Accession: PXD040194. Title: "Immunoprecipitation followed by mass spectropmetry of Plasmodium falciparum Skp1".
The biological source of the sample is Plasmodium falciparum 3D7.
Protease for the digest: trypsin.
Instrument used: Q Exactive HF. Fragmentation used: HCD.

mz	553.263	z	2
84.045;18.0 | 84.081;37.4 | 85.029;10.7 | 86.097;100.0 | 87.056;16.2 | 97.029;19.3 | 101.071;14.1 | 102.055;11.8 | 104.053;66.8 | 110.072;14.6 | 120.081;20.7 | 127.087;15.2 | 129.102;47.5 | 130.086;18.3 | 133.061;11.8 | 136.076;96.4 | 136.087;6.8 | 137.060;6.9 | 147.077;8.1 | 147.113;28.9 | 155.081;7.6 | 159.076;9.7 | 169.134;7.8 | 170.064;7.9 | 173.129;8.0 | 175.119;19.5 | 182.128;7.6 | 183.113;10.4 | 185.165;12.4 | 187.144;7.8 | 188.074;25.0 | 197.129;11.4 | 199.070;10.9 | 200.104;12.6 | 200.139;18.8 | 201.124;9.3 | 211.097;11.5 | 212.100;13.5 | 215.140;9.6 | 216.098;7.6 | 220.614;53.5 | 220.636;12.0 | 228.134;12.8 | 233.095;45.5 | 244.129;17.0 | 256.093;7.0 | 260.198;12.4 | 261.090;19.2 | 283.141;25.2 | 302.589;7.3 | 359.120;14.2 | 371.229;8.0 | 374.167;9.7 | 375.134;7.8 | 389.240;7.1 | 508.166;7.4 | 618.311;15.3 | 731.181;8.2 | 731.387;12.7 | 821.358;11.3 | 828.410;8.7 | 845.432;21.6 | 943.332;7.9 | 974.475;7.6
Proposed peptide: MENLNDELK, almost certain, 99%
Modifications: none | Formula: C45H76N12O18S | Calculated mass: 1104.5121 Da | Backbone bonds with an ion: 7 of 8 | From protein: Replication protein A1, small (PF3D7_0904800, Q8I3A1) | Protein's organism: Plasmodium falciparum | Stretches of unproven order: N5-D6
Assignments: 147.113 (y1) | 260.198 (y2) | 389.240 (y3) | 618.311 (y5) | 731.387 (y6) | 845.432 (y7) | 974.475 (y8) | 261.090 (b2) | 375.134 (b3) | 129.102 (y1-18) | 130.086 (y1-17) | 371.229 (y3-18) | 828.410 (y7-17) | 233.095 (a2) | 359.120 (internal NDE) | 84.045 (imm. E-18) | 84.081 (imm. K-17) | 86.097 (imm. L/I) | 87.056 (imm. N) | 102.055 (imm. E) | 104.053 (imm. M)